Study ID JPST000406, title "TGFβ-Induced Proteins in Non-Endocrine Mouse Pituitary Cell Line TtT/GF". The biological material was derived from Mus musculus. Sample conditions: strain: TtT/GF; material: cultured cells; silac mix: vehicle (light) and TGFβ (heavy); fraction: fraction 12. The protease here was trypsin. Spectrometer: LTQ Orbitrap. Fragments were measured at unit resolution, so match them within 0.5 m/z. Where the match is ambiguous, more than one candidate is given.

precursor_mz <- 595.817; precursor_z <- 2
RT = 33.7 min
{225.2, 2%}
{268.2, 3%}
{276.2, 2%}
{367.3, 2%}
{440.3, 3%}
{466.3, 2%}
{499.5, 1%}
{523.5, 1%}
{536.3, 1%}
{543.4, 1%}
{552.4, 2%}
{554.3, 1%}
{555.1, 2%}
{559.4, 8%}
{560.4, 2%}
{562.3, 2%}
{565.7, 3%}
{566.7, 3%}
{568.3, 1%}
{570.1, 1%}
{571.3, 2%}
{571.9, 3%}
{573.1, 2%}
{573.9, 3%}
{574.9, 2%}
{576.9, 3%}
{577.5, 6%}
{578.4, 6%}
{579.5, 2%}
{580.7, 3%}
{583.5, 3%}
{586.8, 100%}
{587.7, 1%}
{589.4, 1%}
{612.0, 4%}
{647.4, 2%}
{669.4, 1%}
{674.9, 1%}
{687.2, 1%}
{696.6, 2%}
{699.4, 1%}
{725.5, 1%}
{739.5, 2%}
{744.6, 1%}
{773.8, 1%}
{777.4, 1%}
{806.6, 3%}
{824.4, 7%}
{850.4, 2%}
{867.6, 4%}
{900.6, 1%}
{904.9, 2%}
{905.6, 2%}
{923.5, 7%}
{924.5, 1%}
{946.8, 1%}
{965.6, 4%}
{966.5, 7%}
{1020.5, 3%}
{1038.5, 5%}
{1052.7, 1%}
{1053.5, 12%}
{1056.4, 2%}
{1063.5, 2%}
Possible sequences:
#1 HSVQC[Carbamidomethyl]LVVDK[Label:13C(6)] (0.99)
Elemental formula: C44[13C]6H85N15O16S
Calculated mass: 1189.6221 Da
Explained intensity: 59%
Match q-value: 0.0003
Protein's organism: Mus musculus
Residues whose order the peaks leave open: C5-V7
Marked peaks: 225.2 (b2+); 268.2 (y2+); 367.3 (y3+); 586.8 (parent-H2O++); 739.5 (y6+); 824.4 (b7+); 850.4 (y7-NH3+); 867.6 (y7+); 923.5 (b8+); 924.5 (b8+ isotope); 966.5 (y8+); 1020.5 (b9-H2O+); 1038.5 (b9+); 1053.5 (y9+)